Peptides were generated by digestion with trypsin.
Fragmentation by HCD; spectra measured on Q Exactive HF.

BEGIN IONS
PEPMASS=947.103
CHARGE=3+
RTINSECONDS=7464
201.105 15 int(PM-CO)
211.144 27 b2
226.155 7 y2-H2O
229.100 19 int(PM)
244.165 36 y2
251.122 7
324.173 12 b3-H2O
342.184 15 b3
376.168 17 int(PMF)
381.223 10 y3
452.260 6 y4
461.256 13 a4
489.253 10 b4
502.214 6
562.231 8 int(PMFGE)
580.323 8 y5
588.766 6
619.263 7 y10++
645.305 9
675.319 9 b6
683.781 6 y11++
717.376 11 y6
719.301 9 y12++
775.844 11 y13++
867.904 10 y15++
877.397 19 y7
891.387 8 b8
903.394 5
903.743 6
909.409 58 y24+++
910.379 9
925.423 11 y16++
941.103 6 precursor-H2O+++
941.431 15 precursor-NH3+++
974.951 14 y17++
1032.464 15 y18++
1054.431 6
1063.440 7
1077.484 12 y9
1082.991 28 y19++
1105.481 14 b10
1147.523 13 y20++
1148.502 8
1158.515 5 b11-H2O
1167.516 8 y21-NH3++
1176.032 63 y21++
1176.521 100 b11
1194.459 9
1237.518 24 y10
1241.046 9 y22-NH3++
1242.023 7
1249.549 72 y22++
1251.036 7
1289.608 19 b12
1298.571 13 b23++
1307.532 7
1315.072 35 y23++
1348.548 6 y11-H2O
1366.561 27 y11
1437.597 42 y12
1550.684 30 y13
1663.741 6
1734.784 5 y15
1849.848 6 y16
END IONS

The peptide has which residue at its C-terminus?
K (lysine).

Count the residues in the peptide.
Its length is 25 residues.

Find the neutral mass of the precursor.
2838.287 Da, i.e. (m/z − 1.00728) × 3.

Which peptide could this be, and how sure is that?
LPMFGETDVDAILAEC[Carbamidomethyl]EAC[Carbamidomethyl]HQAHPK
Conf.: 99%
Other possibilities: nothing close